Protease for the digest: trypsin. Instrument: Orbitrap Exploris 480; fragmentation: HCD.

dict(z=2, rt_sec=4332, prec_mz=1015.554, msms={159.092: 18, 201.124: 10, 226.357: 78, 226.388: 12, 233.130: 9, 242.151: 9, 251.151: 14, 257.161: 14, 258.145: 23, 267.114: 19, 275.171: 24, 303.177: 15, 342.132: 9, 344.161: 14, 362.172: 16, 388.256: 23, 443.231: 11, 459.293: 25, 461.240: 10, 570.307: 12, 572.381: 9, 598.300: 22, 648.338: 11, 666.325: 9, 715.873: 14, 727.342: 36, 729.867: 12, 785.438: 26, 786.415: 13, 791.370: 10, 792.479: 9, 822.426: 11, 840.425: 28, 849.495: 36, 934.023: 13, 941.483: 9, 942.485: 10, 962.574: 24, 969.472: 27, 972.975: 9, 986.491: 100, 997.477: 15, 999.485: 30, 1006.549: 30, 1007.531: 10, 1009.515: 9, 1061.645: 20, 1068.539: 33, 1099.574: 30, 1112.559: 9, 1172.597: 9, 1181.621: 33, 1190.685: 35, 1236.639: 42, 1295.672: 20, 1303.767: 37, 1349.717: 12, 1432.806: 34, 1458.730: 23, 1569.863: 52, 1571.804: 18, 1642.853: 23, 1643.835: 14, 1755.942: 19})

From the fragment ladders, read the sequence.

From precursor m/z 1015.554 and charge 2+, the neutral mass comes to 2029.093 Da.

For the y series, read from the C-terminus and start from water plus a proton (19.018):
y2 275.171: +256.153 = a gap that may be K + Q (this step gives no order)
y3 388.256: +113.085 = L/I
y4 459.293: +71.037 = A
y5 572.381: +113.088 = L/I
y? 849.495: +277.114 = a gap that may be N + Y (this step gives no order)
y? 962.574: +113.079 = L/I
y? 1061.645: +99.071 = V
y? 1190.685: +129.040 = E
y? 1303.767: +113.082 = L/I
y? 1432.806: +129.039 = E
y? 1569.863: +137.057 = H
From the last y ion up to MH+: 460.24 = an unassigned stretch

b series from the N-terminal end, starting value H+ (1.007):
b? 362.172: +361.165 = an unassigned stretch
b? 461.240: +99.068 = V
b? 598.300: +137.060 = H
b? 727.342: +129.042 = E
b? 840.425: +113.083 = L/I
b? 969.472: +129.047 = E
b? 1068.539: +99.067 = V
b? 1181.621: +113.082 = L/I
b? 1295.672: +114.051 = maybe N, or G + G
b? 1458.730: +163.058 = Y
b? 1571.804: +113.074 = L/I
b? 1642.853: +71.049 = A
b? 1755.942: +113.089 = L/I
From the final b ion to the whole peptide (MH+ minus water): 256.15 = a gap that may be K + Q (this step gives no order)

From these steps alone: [361.165]VHELEVL[114.051]YLAL[256.153]. L = Leu or Ile.

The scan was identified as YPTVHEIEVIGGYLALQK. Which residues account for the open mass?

YPT weighs 361.164, for the gap of 361.165.
GG weighs 114.043, for the gap of 114.051.
QK weighs 256.154, for the gap of 256.153.
Whole peptide: calculated 2029.088 Da, measured 2029.093.

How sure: 99%
Assigned peaks:
1569.863 → y14
1303.767 → y12
727.342 → b6
849.495 → y8
1190.685 → y11
1432.806 → y13
1068.539 → b9
1181.621 → b10
1006.549 → precursor-H2O²⁺
840.425 → b7
969.472 → b8
785.438 → y14²⁺
459.293 → y4
275.171 → y2
962.574 → y9
1458.730 → b13
388.256 → y3
1642.853 → b15
258.145 → y2-NH3
598.300 → b5
1295.672 → b12
1061.645 → y10
1755.942 → b16
1571.804 → b14
362.172 → b3
344.161 → b3-H2O
257.161 → y2-H2O
786.415 → b14²⁺
934.023 → y17²⁺
729.867 → b13²⁺
570.307 → a5
648.338 → b12²⁺
822.426 → b7-H2O
443.231 → b4-H2O
201.124 → int(TV)
461.240 → b4
233.130 → a2
242.151 → int(LQ)
572.381 → y5